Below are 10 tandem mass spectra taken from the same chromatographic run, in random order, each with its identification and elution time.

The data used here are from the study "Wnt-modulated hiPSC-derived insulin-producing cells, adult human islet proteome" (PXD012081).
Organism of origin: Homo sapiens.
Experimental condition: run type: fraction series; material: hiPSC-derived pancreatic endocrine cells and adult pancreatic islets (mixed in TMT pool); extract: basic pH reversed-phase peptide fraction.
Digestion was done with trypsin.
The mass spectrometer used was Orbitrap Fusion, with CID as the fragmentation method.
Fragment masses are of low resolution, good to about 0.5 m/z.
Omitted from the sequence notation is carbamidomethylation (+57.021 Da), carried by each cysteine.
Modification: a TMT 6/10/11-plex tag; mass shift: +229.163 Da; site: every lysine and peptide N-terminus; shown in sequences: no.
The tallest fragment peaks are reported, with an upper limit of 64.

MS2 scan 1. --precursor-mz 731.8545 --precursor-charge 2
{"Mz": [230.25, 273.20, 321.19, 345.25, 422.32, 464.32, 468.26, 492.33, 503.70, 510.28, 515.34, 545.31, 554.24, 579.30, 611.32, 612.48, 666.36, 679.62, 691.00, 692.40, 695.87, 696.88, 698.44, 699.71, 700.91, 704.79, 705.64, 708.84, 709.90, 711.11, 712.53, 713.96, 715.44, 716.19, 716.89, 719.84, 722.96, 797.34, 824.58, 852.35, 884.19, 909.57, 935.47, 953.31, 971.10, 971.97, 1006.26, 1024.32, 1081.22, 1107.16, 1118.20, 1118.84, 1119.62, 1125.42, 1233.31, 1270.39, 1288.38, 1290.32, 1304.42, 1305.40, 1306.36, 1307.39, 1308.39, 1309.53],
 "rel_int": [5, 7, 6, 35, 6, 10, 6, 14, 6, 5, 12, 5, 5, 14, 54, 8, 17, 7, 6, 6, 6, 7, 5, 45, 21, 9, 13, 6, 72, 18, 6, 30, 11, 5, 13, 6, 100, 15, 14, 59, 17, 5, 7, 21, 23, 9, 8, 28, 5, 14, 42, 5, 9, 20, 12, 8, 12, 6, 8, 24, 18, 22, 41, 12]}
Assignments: 321.19: y2-NH3, 345.25: b1, 464.32: a2, 492.33: b2, 510.28: y4, 579.30: b3, 611.32: y5, 612.48: y5 iso1, 666.36: b4, 722.96: p-H2O^2, 797.34: y7, 852.35: b6, 884.19: y8, 935.47: b7-H2O, 953.31: b7, 1006.26: b8-H2O, 1024.32: b8, 1118.20: y10, 1125.42: b9, 1270.39: b10-H2O, 1288.38: b10
Peptide call: DFSSGETATYR
Certainty: 0.99
Elution time: 22.0 minutes

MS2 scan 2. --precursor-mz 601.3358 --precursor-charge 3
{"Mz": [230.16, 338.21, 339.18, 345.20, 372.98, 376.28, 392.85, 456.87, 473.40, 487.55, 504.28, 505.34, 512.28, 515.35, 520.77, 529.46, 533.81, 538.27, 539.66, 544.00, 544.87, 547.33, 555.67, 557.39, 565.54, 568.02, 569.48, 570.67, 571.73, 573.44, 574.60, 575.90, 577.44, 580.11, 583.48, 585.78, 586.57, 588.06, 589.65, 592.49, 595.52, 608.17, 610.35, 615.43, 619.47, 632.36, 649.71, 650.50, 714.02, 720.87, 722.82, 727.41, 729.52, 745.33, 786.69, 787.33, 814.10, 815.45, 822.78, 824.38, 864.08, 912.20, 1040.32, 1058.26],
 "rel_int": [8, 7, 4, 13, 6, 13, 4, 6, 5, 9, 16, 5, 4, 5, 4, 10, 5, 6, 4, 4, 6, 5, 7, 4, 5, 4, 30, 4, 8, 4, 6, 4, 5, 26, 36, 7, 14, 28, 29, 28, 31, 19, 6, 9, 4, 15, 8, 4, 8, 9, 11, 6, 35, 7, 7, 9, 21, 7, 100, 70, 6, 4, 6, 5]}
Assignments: 345.20: b1, 376.28: y1, 504.28: y2, 505.34: y2 iso1, 529.46: b7^2, 585.78: b8^2, 595.52: p-H2O^3, 608.17: y8^2, 615.43: y3-NH3, 632.36: y3, 649.71: b9^2, 714.02: b10^2, 720.87: y10-NH3^2 or y10-H2O^2, 729.52: y10^2
Peptide call: DQDRGQQLQQK
Certainty: 0.99
Elution time: 11.7 minutes

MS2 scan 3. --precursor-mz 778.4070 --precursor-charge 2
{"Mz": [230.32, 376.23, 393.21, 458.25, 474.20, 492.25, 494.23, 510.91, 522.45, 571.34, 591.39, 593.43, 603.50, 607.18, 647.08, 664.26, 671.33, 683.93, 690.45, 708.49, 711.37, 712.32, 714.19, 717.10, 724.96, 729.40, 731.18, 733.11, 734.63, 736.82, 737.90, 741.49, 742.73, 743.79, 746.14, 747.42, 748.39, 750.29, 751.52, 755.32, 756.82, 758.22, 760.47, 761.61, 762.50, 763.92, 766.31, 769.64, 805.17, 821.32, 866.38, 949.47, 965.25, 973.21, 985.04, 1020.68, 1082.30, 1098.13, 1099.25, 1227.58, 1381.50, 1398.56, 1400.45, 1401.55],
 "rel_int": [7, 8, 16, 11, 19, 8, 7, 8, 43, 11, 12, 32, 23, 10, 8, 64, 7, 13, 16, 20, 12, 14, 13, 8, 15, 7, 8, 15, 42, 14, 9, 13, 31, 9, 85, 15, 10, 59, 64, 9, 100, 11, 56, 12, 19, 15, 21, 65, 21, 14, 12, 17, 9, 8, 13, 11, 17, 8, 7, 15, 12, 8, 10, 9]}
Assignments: 474.20: y4 or b2-H2O, 492.25: b2, 571.34: y5-H2O, 591.39: b3, 690.45: b4, 729.40: b5-H2O, 747.42: b5, 769.64: p-H2O^2, 866.38: y8, 949.47: b7-H2O, 965.25: y9, 1227.58: y11, 1381.50: b11
Peptide call: VYVVGGYDGQNR
Certainty: 0.99
Elution time: 37.1 minutes

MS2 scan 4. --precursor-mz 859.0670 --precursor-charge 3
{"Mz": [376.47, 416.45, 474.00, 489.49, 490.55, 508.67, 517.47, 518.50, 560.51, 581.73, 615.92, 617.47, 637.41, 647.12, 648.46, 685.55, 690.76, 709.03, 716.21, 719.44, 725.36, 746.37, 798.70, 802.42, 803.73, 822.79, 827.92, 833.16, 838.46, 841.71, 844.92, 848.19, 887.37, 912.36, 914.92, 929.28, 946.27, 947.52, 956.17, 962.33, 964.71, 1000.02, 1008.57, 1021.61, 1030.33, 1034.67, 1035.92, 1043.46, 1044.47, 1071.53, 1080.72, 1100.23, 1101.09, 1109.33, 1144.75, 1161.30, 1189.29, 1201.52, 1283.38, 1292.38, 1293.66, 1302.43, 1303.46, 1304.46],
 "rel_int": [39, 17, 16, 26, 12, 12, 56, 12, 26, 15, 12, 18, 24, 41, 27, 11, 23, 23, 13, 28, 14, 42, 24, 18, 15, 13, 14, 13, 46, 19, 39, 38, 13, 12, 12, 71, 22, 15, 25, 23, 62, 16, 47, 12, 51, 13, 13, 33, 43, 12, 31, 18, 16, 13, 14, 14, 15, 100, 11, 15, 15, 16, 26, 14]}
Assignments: 416.45: y3, 517.47: y4, 518.50: y4 iso1, 617.47: b3, 648.46: y5, 719.44: y6, 746.37: b4, 848.19: y7, 929.28: b14^2, 962.33: y8, 964.71: b15^2, 1030.33: b16^2, 1044.47: y18^2, 1071.53: b17-H2O^2, 1080.72: b17^2, 1109.33: y19^2, 1144.75: b18^2, 1201.52: b19^2
Peptide call: EEEELSSQMSSFNEAMTQIR
Certainty: 0.99
Elution time: 131.9 minutes

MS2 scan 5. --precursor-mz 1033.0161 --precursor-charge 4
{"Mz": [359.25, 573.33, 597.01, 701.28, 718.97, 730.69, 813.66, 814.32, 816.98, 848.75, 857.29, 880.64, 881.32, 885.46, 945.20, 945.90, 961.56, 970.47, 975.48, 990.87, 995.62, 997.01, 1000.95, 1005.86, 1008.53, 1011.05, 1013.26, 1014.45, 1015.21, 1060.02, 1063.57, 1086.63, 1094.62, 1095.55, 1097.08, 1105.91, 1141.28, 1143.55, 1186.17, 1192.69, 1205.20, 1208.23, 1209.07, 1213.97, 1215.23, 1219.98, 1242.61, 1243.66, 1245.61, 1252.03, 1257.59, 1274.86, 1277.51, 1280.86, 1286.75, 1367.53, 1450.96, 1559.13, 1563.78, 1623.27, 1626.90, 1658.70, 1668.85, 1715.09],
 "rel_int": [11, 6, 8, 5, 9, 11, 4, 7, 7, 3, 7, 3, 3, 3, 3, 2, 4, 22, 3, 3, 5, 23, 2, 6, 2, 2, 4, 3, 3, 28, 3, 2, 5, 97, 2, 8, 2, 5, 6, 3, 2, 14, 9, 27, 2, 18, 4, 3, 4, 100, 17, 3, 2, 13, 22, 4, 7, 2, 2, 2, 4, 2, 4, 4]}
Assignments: 359.25: y3 or b1, 573.33: y5, 597.01: b6^2, 701.28: y6, 718.97: b8^2, 816.98: b10^2, 885.46: y8, 961.56: y18-H2O^2, 970.47: y18^2, 995.62: y9-H2O, 997.01: y19-H2O^2, 1060.02: b14^2, 1095.55: b15^2, 1192.69: b6, 1252.03: b18^2, 1257.59: y32^3, 1450.96: b22^2, 1626.90: y15, 1715.09: b27^2
Peptide call: EKEPSYPM[+15.9949]PVQETQAPESPGENSEQALQTLSPR
Certainty: 0.99
Elution time: 98.5 minutes

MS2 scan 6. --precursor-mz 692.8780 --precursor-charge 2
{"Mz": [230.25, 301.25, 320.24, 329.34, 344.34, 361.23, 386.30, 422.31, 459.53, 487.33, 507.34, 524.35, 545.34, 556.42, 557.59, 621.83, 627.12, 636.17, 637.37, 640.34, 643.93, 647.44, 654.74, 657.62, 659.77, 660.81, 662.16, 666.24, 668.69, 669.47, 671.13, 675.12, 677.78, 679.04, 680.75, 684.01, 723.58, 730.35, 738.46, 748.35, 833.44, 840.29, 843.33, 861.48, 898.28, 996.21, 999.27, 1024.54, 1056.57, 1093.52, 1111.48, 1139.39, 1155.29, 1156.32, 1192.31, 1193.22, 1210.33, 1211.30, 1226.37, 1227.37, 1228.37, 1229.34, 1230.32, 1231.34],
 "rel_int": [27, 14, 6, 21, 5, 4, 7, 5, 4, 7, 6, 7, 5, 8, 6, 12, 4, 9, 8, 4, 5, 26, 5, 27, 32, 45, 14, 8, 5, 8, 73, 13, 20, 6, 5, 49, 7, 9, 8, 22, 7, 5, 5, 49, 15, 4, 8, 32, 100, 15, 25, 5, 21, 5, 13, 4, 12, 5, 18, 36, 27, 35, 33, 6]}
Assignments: 301.25: a1, 329.34: b1, 344.34: y3-NH3, 361.23: y3, 386.30: b2, 487.33: b3, 507.34: y4-NH3, 524.35: y4, 647.44: b4, 684.01: p-H2O^2, 730.35: b5-H2O, 738.46: y6, 748.35: b5, 833.44: a6, 843.33: b6-H2O, 861.48: b6, 898.28: y7, 999.27: y8, 1024.54: b7, 1056.57: y9, 1093.52: b8-H2O, 1111.48: b8
Peptide call: VGTCTLYSVR
Certainty: 0.99
Elution time: 39.6 minutes

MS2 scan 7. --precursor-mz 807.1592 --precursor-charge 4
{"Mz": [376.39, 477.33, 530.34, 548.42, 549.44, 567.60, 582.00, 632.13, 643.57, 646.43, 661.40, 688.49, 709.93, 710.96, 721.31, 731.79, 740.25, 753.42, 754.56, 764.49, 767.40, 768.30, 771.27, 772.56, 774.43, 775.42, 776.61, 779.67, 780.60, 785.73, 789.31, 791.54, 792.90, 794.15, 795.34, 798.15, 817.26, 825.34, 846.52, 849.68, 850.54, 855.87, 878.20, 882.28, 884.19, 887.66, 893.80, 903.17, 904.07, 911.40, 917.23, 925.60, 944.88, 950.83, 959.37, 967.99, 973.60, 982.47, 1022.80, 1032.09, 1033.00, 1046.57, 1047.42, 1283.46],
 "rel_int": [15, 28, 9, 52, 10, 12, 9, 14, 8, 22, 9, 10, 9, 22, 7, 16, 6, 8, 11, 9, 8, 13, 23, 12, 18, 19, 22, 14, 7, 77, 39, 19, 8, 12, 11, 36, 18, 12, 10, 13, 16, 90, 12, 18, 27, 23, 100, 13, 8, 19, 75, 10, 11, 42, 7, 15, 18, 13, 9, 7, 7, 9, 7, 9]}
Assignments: 376.39: y1, 477.33: y2, 530.34: y3-H2O, 548.42: y3, 549.44: y3 iso1, 567.60: y6^2, 582.00: b7^2, 632.13: y7^2, 643.57: b3 or y4-H2O, 646.43: b8^2, 661.40: y4, 710.96: b9^2, 754.56: b4-H2O, 768.30: b10^2, 772.56: b4, 776.61: y5, 789.31: y10^2, 825.34: b11^2, 846.52: y11^2, 855.87: b17^3, 893.80: b18^3, 917.23: b19^3 or b13-H2O^2, 950.83: b20^3, 959.37: y13-H2O^2, 967.99: y13^2, 973.60: b14-H2O^2, 982.47: b14^2, 1033.00: y14^2, 1283.46: b17^2 or y18-H2O^2
Peptide call: HLYECTEEENDNSLEKDIATK
Certainty: 0.99
Elution time: 68.9 minutes

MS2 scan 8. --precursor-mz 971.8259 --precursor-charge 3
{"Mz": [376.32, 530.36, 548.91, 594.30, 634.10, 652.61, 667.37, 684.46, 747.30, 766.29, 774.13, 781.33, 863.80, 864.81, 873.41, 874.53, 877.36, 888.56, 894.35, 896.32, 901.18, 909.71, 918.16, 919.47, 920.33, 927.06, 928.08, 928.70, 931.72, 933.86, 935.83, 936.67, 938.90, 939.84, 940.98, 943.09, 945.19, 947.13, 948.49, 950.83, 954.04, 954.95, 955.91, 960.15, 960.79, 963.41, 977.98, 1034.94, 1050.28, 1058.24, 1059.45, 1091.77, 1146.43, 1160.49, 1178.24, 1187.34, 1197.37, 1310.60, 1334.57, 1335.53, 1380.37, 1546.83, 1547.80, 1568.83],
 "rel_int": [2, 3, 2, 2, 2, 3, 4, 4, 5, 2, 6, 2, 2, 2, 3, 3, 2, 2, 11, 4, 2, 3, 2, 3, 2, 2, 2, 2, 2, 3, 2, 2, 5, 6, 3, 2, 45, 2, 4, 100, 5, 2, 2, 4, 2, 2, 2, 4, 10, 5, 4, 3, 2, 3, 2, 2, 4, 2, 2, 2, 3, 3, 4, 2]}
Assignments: 376.32: y1, 684.46: y10^2, 909.71: b14^2, 919.47: y14-H2O^2, 928.70: y14^2, 1034.94: b16^2, 1050.28: y16^2, 1160.49: b18^2, 1334.57: b9, 1335.53: b9 iso1, 1546.83: b11, 1547.80: b11 iso1
Peptide call: LRFPAEDEFPDLSAHNNHM[+15.9949]AK
Certainty: 0.99
Elution time: 92.8 minutes

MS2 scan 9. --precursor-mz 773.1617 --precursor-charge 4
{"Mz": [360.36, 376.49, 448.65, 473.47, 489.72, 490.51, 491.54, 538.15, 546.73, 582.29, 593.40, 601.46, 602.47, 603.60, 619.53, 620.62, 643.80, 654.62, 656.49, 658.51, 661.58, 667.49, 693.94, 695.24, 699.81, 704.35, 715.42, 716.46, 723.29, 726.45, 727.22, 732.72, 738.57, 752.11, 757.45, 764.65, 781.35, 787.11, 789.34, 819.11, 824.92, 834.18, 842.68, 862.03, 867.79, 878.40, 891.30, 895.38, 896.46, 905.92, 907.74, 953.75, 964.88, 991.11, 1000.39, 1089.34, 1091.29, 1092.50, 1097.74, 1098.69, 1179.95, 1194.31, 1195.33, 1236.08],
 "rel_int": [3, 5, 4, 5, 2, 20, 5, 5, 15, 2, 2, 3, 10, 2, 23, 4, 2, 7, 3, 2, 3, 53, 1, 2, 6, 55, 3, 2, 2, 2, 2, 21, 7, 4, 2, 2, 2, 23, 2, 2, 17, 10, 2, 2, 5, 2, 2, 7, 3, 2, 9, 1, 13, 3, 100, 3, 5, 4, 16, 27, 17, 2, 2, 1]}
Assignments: 376.49: y1, 448.65: y5^2, 490.51: y2, 546.73: y7^2, 601.46: y3-H2O, 602.47: y3-NH3, 603.60: y3-NH3 iso1, 619.53: y3, 620.62: y3 iso1, 654.62: b7^2, 704.35: b8^2, 732.72: y4, 842.68: y12^2, 907.74: b11^2, 964.88: b12^2, 1000.39: b13^2, 1179.95: b16^2
Peptide call: CTTDENKVPYFNAPVYLENK
Certainty: 0.99
Elution time: 129.7 minutes

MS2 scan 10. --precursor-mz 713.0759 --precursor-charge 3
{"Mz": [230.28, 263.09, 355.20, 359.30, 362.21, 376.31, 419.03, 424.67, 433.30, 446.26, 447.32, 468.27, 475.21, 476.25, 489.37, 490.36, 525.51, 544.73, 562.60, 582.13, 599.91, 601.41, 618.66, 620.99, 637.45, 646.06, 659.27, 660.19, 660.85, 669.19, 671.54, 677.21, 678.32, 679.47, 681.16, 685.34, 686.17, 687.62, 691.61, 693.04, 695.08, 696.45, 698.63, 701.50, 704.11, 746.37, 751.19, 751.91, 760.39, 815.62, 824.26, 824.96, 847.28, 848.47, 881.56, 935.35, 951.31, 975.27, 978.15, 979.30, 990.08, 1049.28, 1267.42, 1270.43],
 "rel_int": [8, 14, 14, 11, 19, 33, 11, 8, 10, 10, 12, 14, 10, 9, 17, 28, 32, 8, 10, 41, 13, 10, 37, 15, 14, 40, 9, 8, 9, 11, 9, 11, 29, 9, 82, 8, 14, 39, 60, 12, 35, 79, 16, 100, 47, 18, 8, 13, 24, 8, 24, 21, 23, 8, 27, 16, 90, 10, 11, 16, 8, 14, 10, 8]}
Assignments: 359.30: y1-NH3, 376.31: y1, 419.03: b5^2, 468.27: b6^2, 490.36: y2, 525.51: b7^2, 544.73: y7^2, 582.13: b8^2, 618.66: y3, 646.06: b9^2, 687.62: b10-H2O^2, 696.45: b10^2, 746.37: y4, 760.39: b11^2, 815.62: b12-H2O^2, 847.28: y5, 848.47: y5 iso1, 881.56: b13^2, 935.35: b6
Peptide call: HIQEVVNLQTQQNK
Certainty: 0.99
Elution time: 48.6 minutes